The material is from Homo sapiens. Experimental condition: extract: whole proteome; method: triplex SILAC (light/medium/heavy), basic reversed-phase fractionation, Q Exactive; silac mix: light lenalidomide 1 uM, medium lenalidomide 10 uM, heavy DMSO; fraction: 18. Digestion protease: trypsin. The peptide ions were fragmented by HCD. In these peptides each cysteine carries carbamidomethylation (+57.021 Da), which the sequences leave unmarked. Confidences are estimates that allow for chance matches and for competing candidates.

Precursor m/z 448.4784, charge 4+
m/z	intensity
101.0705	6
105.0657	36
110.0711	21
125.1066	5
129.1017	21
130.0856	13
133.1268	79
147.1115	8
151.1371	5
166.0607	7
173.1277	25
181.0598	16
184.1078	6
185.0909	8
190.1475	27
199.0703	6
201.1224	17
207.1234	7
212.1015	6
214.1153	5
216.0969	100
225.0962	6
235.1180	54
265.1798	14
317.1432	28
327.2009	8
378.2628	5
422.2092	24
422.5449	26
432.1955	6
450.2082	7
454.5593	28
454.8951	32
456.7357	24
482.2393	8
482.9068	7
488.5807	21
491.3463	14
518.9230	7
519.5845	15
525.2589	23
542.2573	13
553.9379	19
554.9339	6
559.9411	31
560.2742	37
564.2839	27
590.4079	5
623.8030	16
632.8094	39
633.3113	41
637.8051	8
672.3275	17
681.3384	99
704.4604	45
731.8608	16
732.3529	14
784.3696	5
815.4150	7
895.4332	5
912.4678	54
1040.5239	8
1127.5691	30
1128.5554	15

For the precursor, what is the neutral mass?
Neutral mass: 1789.884 Da; formula: (m/z − 1.00728) × 4.

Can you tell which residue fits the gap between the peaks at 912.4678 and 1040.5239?
The gap comes to 128.0561. The residue that fits is glutamine (Q), residue mass 128.0586.

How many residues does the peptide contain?
The peptide has 16 residues.

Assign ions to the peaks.
y1+ +K = 147.1115, y7+ = 815.4150, y8+ +P = 912.4678, y8++ = 456.7357, y9+ +Q = 1040.5239, y10+ +S = 1127.5691, y10++ = 564.2839, y11++ +H = 632.8094, y11+++ = 422.2092, y12++ +P = 681.3384, y12+++ = 454.5593, y13++ +T = 731.8608, y15+++ +SQ = 559.9411, b2+ +LS = 201.1224, y1-H2O+ = 129.1017, y1-NH3+ = 130.0856, y8-NH3+ = 895.4332, y11-H2O++ = 623.8030, y12-H2O++ = 672.3275, a2+ = 173.1277, internal-SQT = 317.1432, internal-PHSQ = 450.2082, Q immonium = 101.0705, H immonium = 110.0711, y11+++ isotope = 422.5449, y12+++ isotope = 454.8951, y15+++ isotope = 560.2742, y11++ isotope = 633.3113

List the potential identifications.
LSQTPHSQPPRPGTCK
Reliability: confident
Close rivals: nothing close

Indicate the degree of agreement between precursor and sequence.
Expected m/z 448.4796; deviation -2.7 ppm.